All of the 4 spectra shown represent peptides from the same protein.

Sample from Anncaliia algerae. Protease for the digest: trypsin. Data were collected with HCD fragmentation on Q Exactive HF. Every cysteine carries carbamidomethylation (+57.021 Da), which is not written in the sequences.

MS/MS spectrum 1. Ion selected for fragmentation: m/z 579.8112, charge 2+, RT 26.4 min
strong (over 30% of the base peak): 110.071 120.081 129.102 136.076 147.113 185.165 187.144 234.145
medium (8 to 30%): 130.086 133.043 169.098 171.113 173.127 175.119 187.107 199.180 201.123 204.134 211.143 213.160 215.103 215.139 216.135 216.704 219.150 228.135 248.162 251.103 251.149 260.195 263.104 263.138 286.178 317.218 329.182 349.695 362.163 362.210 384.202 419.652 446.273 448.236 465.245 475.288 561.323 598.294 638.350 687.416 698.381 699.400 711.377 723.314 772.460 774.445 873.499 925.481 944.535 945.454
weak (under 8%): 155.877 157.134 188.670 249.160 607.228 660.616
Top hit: VDFVHIVDSK (prob. 99%)
Peak assignments:
- immonium F, 120.081
- y2, 234.145
- y1-H2O, 129.102
- y1, 147.113
- immonium H, 110.071
- internal-HIVD, 465.245
- y1-NH3, 130.086
- b2, 215.103
- y6, 698.381
- y4, 448.236
- b5, 598.294
- b6, 711.377
- y6++, 349.695
- y5, 561.323
- a2, 187.107
- b8, 925.481
- internal-FVH, 384.202
- y2-H2O, 216.135

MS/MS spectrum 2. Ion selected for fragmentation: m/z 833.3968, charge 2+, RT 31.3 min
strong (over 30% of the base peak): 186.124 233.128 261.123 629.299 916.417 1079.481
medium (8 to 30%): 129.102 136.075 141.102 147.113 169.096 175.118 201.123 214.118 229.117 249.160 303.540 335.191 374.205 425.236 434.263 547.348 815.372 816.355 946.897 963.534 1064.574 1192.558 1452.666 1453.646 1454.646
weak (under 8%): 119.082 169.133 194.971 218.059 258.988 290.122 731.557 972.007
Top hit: NVPYIYTADGYSFR (prob. 99%)
Peak assignments:
- internal-PY, 261.123
- internal-PY-CO, 233.128
- a2, 186.124
- y9, 1079.481
- y5, 629.299
- y8, 916.417
- y10, 1192.558
- y12, 1452.666
- internal-PYI, 374.205
- immonium Y, 136.075
- y7, 815.372
- b2, 214.118
- y1, 175.118

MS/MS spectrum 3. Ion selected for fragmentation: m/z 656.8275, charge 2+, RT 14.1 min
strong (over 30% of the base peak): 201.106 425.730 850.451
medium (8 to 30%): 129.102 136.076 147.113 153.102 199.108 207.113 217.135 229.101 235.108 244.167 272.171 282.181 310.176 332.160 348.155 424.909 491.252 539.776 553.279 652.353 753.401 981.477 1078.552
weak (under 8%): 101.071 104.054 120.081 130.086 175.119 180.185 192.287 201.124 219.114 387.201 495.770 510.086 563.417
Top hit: YAPMPTVGSHPR (prob. 99%)
Peak assignments:
- y8, 850.451
- y8++, 425.730
- internal-PM-CO, 201.106
- internal-PM, 229.101
- a2, 207.113
- immonium Y, 136.076
- y5, 553.279
- y10, 1078.552
- b2, 235.108
- internal-PT, 199.108
- y7, 753.401
- b3, 332.160
- y6, 652.353
- y2, 272.171
- y10++, 539.776
- y9++, 491.252
- internal-TV, 201.124
- y1, 175.119
- immonium M, 104.054

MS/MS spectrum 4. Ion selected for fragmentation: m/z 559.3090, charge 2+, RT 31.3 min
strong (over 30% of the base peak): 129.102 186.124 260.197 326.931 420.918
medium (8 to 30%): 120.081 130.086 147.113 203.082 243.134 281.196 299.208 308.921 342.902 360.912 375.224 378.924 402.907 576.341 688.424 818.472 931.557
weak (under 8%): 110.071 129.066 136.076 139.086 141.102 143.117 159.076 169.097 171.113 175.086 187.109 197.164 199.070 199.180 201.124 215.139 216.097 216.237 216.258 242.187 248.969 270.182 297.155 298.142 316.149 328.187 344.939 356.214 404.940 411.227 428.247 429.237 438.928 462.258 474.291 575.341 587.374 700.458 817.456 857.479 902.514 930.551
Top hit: TNDSLIVDIK (prob. 99%)
Peak assignments:
- y1-H2O, 129.102
- y2, 260.197
- y1, 147.113
- y1-NH3, 130.086
- y3, 375.224
- b2, 216.097
- y4, 474.291
- y5, 587.374
- y8, 902.514
- y6, 700.458
- b2-NH3, 199.070
- y2-H2O, 242.187

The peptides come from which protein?
Uncharacterized protein (H312_03104, A0A059EXN5).

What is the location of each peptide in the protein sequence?
YAPMPTVGSHPR (27-38), NVPYIYTADGYSFR (135-148), TNDSLIVDIK (156-165), VDFVHIVDSK (205-214).

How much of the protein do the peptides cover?
Residue count: 46 covered of 271 total (17%).